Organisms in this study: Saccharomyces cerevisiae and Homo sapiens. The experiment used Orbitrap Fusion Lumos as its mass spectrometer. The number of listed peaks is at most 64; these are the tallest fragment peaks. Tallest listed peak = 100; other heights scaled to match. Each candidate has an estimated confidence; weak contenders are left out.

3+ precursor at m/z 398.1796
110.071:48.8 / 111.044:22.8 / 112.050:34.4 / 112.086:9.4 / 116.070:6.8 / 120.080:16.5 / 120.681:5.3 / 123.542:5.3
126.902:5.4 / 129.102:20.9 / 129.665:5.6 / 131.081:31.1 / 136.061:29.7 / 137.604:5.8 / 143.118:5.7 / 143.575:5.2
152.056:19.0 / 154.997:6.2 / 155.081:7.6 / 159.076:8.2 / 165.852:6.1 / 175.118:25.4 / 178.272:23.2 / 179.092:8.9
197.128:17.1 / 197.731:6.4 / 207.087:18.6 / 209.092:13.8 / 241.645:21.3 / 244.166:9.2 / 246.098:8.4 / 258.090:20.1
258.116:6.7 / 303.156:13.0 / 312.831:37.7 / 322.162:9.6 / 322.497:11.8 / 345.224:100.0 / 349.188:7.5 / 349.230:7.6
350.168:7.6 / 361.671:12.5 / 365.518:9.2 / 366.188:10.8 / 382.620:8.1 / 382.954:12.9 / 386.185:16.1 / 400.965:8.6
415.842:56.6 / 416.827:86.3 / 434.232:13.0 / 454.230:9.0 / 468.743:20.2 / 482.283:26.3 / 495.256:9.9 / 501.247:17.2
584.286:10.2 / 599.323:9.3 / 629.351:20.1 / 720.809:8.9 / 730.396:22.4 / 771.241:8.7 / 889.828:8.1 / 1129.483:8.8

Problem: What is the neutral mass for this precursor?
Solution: Taking the proton mass 1.00728 off the m/z and then multiplying by 3 gives 1191.517 Da.

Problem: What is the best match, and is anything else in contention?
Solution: SAS(+79.97)HTFHGIR, fairly confident, 95%

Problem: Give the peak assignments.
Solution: 345.224 (y(3)) | 110.071 (immonium H) | 131.081 (a(2)) | 482.283 (y(4)) | 175.118 (y(1)) | 730.396 (y(6)) | 241.645 (y(4) 2+) | 468.743 (y(8)-H3PO4 2+) | 629.351 (y(5)) | 120.080 (immonium F) | 386.185 (HTF internal) | 434.232 (y(7) 2+) | 112.086 (immonium R-NH3) | 365.518 (parent-H3PO4 3+) | 159.076 (b(2))

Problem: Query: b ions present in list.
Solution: b2.